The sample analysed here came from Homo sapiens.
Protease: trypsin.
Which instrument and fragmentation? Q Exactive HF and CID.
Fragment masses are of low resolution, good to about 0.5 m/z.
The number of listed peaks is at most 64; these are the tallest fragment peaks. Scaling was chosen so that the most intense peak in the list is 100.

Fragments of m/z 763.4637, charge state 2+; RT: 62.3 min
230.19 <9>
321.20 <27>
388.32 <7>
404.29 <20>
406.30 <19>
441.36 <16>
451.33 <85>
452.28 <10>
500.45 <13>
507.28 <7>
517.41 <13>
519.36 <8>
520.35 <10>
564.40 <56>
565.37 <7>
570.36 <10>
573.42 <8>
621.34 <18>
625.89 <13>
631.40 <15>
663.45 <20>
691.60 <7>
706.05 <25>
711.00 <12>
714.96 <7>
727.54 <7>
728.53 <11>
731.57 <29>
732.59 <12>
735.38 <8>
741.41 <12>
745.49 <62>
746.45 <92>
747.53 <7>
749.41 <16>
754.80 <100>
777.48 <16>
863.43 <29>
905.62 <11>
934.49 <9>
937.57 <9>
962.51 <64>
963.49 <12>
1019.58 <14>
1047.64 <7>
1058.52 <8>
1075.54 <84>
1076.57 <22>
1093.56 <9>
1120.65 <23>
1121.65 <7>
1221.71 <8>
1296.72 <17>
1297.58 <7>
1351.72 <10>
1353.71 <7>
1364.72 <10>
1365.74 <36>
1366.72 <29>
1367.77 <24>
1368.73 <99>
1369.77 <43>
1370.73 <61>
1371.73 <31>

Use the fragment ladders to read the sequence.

In neutral form, the 2+ precursor at m/z 763.4637 has a mass of 1524.913 Da.

y series | from C-terminus | start H2O + H+ (19.018):
y1 451.33: +432.31 = K(+304.21)
y2 564.40: +113.07 = L/I
y3 663.45: +99.05 = V
y4 777.48: +114.03 = N
y5 905.62: +128.14 = Q
y6 1019.58: +113.96 = N
y7 1120.65: +101.07 = T
Final y -> MH+: 405.27 = T with the terminal +304.21

b series, N-terminal end first, starting from the mass of a proton (1.007):
b1 406.30: +405.29 = T with the terminal +304.21
b2 507.28: +100.98 = T
b3 621.34: +114.06 = N
b4 749.41: +128.07 = Q
b5 863.43: +114.02 = N
b6 962.51: +99.08 = V
b7 1075.54: +113.03 = L/I
Difference between MH+ less water and the last b ion: 432.37 = K(+304.21)

The assignment is [TMTpro]-TTNQNVIK[TMTpro], and calculation gives its mass as 1524.912 Da. The steps do not tell L from I, so the letters chosen there are not shown by the ladders.

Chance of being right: 99%
Ions assigned: b1 at 406.30; y1 at 451.33; y1 13C at 452.28; b2 at 507.28; y2 at 564.40; y2 13C at 565.37; b3 at 621.34; y3 at 663.45; b4 at 749.41; precursor-H2O++ at 754.80; y4 at 777.48; b5 at 863.43; y5 at 905.62; a6 at 934.49; b6 at 962.51; b6 13C at 963.49; y6 at 1019.58; a7 at 1047.64; b7-NH3 at 1058.52; b7 at 1075.54; b7 13C at 1076.57; y7 at 1120.65; y7 13C at 1121.65